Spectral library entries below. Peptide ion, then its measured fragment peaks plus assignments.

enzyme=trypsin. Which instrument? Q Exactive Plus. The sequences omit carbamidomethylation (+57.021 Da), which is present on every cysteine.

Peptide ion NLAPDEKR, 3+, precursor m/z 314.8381
peak(70.029, 2)
peak(70.066, 31) (imm(P))
peak(72.082, 4)
peak(84.045, 5) (imm(E-H2O))
peak(84.081, 9) (imm(K-NH3))
peak(86.097, 27) (imm(L/I))
peak(87.056, 13) (a(1)+)
peak(88.040, 4) (imm(D))
peak(91.055, 22)
peak(102.055, 3) (imm(E))
peak(110.071, 1)
peak(112.088, 3) (imm(R-NH3))
peak(113.071, 1)
peak(113.107, 2)
peak(120.081, 2)
peak(129.066, 1)
peak(129.102, 11)
peak(141.102, 13) (int. AP-CO)
peak(143.597, 2) (y(2)-NH3++)
peak(147.113, 2)
peak(149.023, 11)
peak(155.118, 4)
peak(157.133, 3) (int. LA-CO)
peak(166.086, 6)
peak(169.098, 4) (int. AP)
peak(175.119, 10) (y(1)+)
peak(183.113, 7)
peak(185.092, 1) (int. PD-CO)
peak(185.129, 2) (int. LA)
peak(194.613, 4)
peak(197.128, 4)
peak(199.113, 6)
peak(200.139, 14) (a(2)+)
peak(207.626, 47) (y(3)-H2O++)
peak(213.086, 10) (int. PD)
peak(213.626, 1)
peak(215.139, 2)
peak(216.632, 17) (y(3)++)
peak(228.133, 4) (b(2)+)
peak(237.122, 8)
peak(240.134, 2)
peak(265.118, 6)
peak(265.157, 3)
peak(272.171, 7)
peak(274.146, 3) (y(4)++)
peak(286.186, 2) (y(2)-NH3+)
peak(291.671, 4)
peak(303.181, 2)
peak(303.214, 7) (y(2)+)
peak(342.128, 1) (int. PDE)
peak(349.184, 2) (y(6)-H2O++)
peak(388.219, 3)
peak(397.717, 2)
peak(407.192, 14)
peak(426.244, 1)
peak(432.255, 9) (y(3)+)
peak(477.196, 11)
peak(541.306, 2)
peak(547.283, 22) (y(4)+)
peak(644.335, 100) (y(5)+)
peak(715.371, 23) (y(6)+)
peak(774.963, 1)
peak(838.441, 15)
peak(908.445, 6)
Conf.: firm, 99%

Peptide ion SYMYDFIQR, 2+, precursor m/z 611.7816
peak(86.097, 39) (imm(L/I))
peak(97.250, 6)
peak(101.072, 6) (imm(Q))
peak(102.056, 3)
peak(103.055, 3)
peak(104.053, 19) (imm(M))
peak(110.072, 7)
peak(120.081, 62) (imm(F))
peak(129.102, 6)
peak(136.076, 17) (imm(Y))
peak(173.128, 3)
peak(175.119, 16) (y(1)+)
peak(178.053, 13)
peak(178.086, 6)
peak(183.113, 4)
peak(183.149, 9)
peak(199.180, 4)
peak(201.123, 14)
peak(210.025, 13)
peak(211.144, 7)
peak(216.098, 5)
peak(223.108, 100) (a(2)+)
peak(229.118, 3)
peak(239.095, 3)
peak(242.150, 5) (int. IQ)
peak(251.102, 47) (b(2)+)
peak(267.116, 15) (int. YM-CO)
peak(267.149, 27)
peak(286.149, 4) (y(2)-NH3+)
peak(295.112, 5) (int. YM)
peak(295.144, 8)
peak(303.178, 3) (y(2)+)
peak(304.161, 6)
peak(324.229, 5)
peak(355.070, 8)
peak(356.069, 15)
peak(382.142, 6) (b(3)+)
peak(416.263, 6) (y(3)+)
peak(426.232, 3)
peak(507.230, 3)
peak(536.666, 3)
peak(543.256, 3)
peak(563.329, 33) (y(4)+)
peak(566.270, 3)
peak(584.319, 6)
peak(589.292, 10)
peak(678.356, 43) (y(5)+)
peak(698.373, 4)
peak(704.321, 12)
peak(716.381, 19)
peak(718.893, 3)
peak(764.041, 3)
peak(824.382, 3)
peak(841.420, 67) (y(6)+)
peak(844.448, 5)
peak(889.431, 17)
peak(972.268, 4)
peak(972.459, 77) (y(7)+)
peak(1002.527, 8)
peak(1003.457, 7)
peak(1115.598, 3)
peak(1325.743, 34)
peak(1393.717, 15)
peak(1540.834, 16)
Conf.: firm, 99%